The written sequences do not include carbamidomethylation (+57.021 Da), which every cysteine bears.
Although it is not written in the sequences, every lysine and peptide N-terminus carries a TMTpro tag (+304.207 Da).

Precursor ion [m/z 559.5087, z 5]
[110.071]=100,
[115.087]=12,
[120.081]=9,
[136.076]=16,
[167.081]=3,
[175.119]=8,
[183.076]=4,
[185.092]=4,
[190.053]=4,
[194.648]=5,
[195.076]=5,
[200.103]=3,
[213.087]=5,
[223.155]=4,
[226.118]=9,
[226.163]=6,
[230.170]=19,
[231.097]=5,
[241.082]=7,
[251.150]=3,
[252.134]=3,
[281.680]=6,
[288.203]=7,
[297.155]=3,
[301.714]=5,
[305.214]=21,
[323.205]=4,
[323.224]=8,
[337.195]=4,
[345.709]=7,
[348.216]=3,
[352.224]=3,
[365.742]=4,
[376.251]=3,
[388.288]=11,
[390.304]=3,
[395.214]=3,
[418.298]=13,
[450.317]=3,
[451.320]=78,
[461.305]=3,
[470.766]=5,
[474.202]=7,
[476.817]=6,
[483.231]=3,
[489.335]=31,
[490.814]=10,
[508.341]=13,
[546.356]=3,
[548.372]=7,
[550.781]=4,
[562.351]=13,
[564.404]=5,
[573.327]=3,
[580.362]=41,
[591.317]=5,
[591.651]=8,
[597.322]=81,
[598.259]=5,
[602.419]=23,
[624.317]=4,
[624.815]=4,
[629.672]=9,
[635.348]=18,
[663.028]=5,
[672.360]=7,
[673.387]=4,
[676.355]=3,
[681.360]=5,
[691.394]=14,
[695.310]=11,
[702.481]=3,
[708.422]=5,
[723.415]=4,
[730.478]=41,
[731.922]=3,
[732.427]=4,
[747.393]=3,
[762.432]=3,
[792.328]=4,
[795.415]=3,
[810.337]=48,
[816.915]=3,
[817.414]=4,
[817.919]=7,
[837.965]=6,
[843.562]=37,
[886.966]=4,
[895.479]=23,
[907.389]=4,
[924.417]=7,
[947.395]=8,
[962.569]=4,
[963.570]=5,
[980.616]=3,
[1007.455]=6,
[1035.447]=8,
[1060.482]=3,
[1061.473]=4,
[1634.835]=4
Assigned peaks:
110.07  imm H
185.09  int(PD-CO)
200.10  int(QA)
213.09  int(PD)
223.16  int(LH-CO)
226.12  int(PQ)
226.16  y1++
251.15  int(LH)
281.68  y2-H2O++
297.16  int(PQA)
305.21  tag ion
345.71  y3-H2O++
390.30  a1
418.30  b1
451.32  y1
483.23  int(PDRN)
489.34  b2
490.81  b6++
562.35  y2-H2O
580.36  y2
597.32  b13+++
602.42  b3
629.67  b14+++
672.36  b15+++
691.39  y3-NH3
695.31  int(PDRNPD)
702.48  a4
708.42  y3
723.42  b10-NH3++
730.48  b4
731.92  b10++
732.43  b10++ isotope
762.43  y4-NH3
837.97  b12++
843.56  b5
886.97  b13-NH3++
895.48  b13++
980.62  b6
Assignment: LALQLHPDRNPDDPQAQEK, confident, 99%
Chemical formula: C109[13C]14H199N31[15N]4O38 | Calculated monoisotopic mass: 2792.5066 Da | Mass error: +0.2 ppm | Explained intensity: 62% | Protein match: DnaJ homolog subfamily B member 11 (DNAJB11, Q9UBS4) | Protein positions: 48-66 | Taxon: Homo sapiens

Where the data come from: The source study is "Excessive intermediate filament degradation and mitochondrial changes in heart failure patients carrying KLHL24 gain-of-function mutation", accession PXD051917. Taxonomy: Homo sapiens. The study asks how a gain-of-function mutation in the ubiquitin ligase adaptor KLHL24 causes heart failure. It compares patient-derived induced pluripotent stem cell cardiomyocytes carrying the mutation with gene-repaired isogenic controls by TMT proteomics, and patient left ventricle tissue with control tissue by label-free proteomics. Enzyme: trypsin. How were the spectra acquired? On Orbitrap Exploris 480, using HCD.